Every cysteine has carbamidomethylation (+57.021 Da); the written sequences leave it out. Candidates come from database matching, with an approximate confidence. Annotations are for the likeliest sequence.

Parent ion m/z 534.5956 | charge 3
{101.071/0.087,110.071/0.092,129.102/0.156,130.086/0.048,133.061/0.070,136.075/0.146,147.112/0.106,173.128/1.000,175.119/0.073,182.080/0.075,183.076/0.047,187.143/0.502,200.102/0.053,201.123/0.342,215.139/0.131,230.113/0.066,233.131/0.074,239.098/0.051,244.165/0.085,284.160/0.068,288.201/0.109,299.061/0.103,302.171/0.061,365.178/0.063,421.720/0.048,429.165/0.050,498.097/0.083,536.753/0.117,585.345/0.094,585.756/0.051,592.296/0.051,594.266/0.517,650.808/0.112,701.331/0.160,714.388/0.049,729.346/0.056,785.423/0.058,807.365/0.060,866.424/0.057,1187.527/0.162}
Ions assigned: 129.102 y1-H2O | 130.086 y1-NH3 | 147.112 y1 | 173.128 a2 | 187.143 internal-TI-CO | 201.123 b2 | 215.139 internal-TI | 244.165 y2 | 284.160 b3-H2O | 302.171 b3 | 536.753 y10++ | 585.345 y5 | 585.756 y11-NH3++ | 594.266 y11++ | 650.808 y12++ | 701.331 y13++ | 714.388 y6 | 785.423 y7 | 1187.527 y11
Proposed peptide: TVTIN[Deamidated]GDDAENARPK, 99%
Mods: deamidation on N5 | Error: -2.7 ppm | Share of listed intensity explained: 72% | Backbone bonds with an ion: 9 of 14 | Source protein: ADP-sugar pyrophosphatase (NUDT5, Q9UKK9) | Taxon: Homo sapiens | Measured neutral mass: 1600.765 Da

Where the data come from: This sample is of Homo sapiens origin. Sample conditions: extract: multidrug inhibitor bead kinase enrichment; method: 2 m monolithic silica-C18 column, Q Exactive. Peptides were fragmented with HCD.